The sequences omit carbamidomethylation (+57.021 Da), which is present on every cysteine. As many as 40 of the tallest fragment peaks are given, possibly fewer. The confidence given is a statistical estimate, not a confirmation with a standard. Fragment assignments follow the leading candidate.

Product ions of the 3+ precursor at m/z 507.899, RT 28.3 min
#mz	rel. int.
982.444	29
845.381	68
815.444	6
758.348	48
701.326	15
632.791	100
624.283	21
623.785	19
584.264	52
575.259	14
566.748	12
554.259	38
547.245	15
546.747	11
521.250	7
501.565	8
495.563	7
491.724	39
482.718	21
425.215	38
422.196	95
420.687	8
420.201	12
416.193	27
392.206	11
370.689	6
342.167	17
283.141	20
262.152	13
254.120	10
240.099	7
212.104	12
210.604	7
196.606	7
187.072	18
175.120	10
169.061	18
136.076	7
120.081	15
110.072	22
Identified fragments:
175.120 → y1
262.152 → y2
425.215 → y3
554.259 → y4
701.326 → y5
758.348 → y6
845.381 → y7
982.444 → y8
491.724 → y8^2
584.264 → y10^2
632.791 → y11^2
422.196 → y11^3
187.072 → b2
482.718 → y8-18^2
546.747 → y9-18^2
547.245 → y9-17^2
575.259 → y10-18^2
623.785 → y11-18^2
624.283 → y11-17^2
169.061 → b2-18
240.099 → b3-18
283.141 → internal PGQ
420.201 → internal PGQH
110.072 → imm H
120.081 → imm F
136.076 → imm Y
Likeliest peptide: Q[Deamidated]GAPGQHSGFEYSR - very high
Modified residues: deamidation on Q1; Bonds covered: 11 of 13; Source protein: Cystathionine gamma-lyase (CTH, P32929); Neutral mass: 1520.675 Da; Order not shown by the fragments: Q1-G2, G5-Q6

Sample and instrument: The material is from Homo sapiens. The protein sample was treated with trypsin for digestion. For these spectra the fragmentation method was HCD.